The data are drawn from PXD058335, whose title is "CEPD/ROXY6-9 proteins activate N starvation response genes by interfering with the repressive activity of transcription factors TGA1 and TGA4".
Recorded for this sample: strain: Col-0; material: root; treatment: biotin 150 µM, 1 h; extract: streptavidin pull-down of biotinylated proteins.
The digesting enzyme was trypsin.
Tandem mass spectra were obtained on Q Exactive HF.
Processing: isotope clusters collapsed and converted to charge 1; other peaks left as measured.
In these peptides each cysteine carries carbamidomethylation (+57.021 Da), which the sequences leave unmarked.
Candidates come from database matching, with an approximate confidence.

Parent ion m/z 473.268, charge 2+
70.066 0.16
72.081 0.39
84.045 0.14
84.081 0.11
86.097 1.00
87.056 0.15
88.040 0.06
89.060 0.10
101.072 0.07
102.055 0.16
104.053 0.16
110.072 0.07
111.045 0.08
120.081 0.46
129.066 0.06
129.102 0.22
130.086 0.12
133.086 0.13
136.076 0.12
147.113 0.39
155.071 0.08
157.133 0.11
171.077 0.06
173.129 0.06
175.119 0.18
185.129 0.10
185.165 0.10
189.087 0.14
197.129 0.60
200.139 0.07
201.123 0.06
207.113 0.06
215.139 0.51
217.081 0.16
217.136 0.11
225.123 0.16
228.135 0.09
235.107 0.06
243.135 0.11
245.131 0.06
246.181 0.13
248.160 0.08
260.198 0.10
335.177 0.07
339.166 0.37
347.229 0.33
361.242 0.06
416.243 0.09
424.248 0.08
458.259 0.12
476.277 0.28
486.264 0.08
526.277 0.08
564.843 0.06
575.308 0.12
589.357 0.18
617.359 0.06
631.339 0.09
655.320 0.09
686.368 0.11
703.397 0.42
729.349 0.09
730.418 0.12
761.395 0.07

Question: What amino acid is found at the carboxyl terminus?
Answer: Lysine, K.

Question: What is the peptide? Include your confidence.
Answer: ELNLESLK [0.99]

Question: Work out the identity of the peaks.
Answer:
ion	m/z
imm(E-18)	84.045
imm(K-17)	84.081
imm(L/I)	86.097
imm(N)	87.056
a1	102.055
y1-18	129.102
y1-17	130.086
y1	147.113
int. SL-28	173.129
int. ES-28	189.087
int. LN-28	200.139
int. SL	201.123
a2	215.139
int. ES	217.081
b2-18	225.123
int. LN	228.135
b2	243.135
y2	260.198
b3-18	339.166
y3	347.229
y4-18	458.259
y4	476.277
y5	589.357
y6-17	686.368
y6	703.397

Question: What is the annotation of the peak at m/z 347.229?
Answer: The ion y3 gives the peak at m/z 347.229; it corresponds to the last 3 residues (SLK), charge 1+.